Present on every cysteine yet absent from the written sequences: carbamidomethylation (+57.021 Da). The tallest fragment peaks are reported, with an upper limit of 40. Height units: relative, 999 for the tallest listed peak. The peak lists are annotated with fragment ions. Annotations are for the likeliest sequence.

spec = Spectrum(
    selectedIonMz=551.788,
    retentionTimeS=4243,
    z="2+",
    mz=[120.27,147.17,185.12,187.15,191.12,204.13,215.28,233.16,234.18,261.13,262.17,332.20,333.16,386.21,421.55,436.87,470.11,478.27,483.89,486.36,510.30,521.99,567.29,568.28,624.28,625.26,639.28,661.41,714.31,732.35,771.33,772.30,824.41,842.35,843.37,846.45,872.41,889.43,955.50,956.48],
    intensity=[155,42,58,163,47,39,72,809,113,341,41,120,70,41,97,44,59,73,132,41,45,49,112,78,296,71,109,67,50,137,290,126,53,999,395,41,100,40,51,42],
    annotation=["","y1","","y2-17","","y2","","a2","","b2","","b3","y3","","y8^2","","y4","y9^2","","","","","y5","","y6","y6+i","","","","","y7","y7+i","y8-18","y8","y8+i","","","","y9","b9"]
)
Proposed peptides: {"FIAFGPHEGK": "near certain, 99%"}
Formula: C53H75N13O13; Theoretical neutral mass: 1101.5607 Da; Bond coverage: 9 of 9; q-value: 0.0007; Residues whose order the peaks leave open: none

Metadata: The biological material was derived from Danio rerio. Recorded for this sample: material: extracellular vesicles. Digestion enzyme: trypsin. The mass spectrometer used was LTQ Orbitrap, with HCD as the fragmentation method. Fragment masses are of low resolution, good to about 0.5 m/z.